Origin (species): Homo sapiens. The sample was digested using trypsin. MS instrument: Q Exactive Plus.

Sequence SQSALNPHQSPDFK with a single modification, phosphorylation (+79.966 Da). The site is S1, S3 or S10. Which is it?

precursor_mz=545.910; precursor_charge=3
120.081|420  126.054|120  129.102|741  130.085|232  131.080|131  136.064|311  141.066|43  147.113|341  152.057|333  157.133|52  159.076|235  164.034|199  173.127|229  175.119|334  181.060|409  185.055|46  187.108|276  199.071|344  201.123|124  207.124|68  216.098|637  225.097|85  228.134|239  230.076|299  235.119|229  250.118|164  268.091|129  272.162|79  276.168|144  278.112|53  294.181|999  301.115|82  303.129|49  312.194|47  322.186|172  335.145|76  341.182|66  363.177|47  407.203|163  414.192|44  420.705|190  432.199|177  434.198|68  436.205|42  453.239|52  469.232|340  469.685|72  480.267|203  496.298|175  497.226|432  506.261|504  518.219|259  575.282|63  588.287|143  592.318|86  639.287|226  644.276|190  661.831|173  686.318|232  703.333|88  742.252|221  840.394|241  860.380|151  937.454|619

The assignment to S10 agrees with b3 at 303.129 and y8^2 at 518.219, while the assignment to S3 does not. Ion(s) b2 at 216.098, b3 at 303.129 and y8^2 at 518.219: match for S10, no match for S1. The modification is placed on S10, which gives SQSALNPHQS[+79.9663]PDFK.

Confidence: confident
Ions assigned: y1 = 147.113, y2 = 294.181, y4 = 506.261, y8^2 = 518.219, b2 = 216.098, b3 = 303.129, y1-H2O = 129.102, y1-NH3 = 130.085, y2-H2O = 276.168, y5-H3PO4 = 575.282, y7-H3PO4 = 840.394, y7-H3PO4^2 = 420.705, y8-H3PO4 = 937.454, y12-H3PO4^2 = 661.831, b2-NH3 = 199.071, internal SA-CO = 131.080, internal SA-H2O = 141.066, internal SA = 159.076, internal PH-CO = 207.124, internal LN = 228.134, internal PH = 235.119, internal SAL = 272.162, internal PHQ = 363.177, internal PHQS[+79.9663]PD = 742.252, imm(F) = 120.081